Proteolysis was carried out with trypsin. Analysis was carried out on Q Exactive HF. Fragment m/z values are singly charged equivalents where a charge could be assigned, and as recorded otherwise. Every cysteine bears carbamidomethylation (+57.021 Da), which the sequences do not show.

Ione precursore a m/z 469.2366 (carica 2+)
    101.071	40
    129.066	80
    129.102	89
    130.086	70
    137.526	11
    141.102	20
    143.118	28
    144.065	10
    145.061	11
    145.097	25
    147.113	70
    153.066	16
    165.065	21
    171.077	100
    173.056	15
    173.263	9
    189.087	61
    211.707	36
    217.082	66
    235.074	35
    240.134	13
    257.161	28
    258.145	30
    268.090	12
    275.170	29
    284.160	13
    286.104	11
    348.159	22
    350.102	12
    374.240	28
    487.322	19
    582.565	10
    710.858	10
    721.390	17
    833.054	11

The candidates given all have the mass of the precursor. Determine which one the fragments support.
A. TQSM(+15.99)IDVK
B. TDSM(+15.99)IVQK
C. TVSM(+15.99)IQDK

It is B, TDSM(+15.99)IVQK. Matched b and y ions per candidate: 1 for A, 6 for B and 1 for C.

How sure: high, 99%
Ions assigned:
147.113  y1
275.170  y2
374.240  y3
487.322  y4
721.390  y6
217.082  b2
129.102  y1-H2O
130.086  y1-NH3
257.161  y2-H2O
258.145  y2-NH3
286.104  b3-H2O
189.087  a2
348.159  internal SM(+15.99)I
350.102  internal DSM(+15.99)
101.071  immonium Q